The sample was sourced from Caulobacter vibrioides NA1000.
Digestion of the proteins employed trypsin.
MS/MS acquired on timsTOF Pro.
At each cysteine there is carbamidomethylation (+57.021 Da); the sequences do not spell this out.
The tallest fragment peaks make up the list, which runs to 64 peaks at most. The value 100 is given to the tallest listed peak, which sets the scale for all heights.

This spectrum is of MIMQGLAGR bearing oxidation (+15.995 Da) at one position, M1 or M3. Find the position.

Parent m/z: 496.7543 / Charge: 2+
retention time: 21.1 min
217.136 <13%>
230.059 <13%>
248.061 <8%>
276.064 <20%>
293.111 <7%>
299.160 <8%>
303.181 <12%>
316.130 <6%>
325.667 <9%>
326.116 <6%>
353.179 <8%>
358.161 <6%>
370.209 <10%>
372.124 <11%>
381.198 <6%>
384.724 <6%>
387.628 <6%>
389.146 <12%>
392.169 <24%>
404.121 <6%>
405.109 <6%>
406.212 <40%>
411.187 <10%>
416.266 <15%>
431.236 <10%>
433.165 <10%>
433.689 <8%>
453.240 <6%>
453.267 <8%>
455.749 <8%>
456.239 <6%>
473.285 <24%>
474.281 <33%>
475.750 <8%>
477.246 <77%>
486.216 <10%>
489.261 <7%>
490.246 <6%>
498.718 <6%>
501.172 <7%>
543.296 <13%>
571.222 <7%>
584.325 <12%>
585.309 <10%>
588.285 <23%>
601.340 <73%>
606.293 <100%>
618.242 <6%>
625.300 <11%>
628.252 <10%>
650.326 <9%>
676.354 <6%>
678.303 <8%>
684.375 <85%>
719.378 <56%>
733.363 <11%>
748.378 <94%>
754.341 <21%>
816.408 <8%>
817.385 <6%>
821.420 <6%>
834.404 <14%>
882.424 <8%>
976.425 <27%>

Judged by y8++ at 431.236 and y7 at 748.378, the fit is to M3 and not to M1. Site: M3. Peptide: MIM[+15.9949]QGLAGR.

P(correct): 99%
Ions assigned: y3 +AGR = 303.181 | y4 +L = 416.266 | y5 +G = 473.285 | y6 +Q = 601.340 | y7 +M[+15.9949] = 748.378 | y8++ +I = 431.236 | b3 +MIM[+15.9949] = 392.169 | y6-NH3 = 584.325 | a2 = 217.136 | int(QGLA) = 370.209
Probable co-eluting peptide: CDLEAGMAK (2+, m/z 497.72): b2 = 276.064 | y4 = 406.212 | y6 = 606.293 | y7 = 719.378 | y8 = 834.404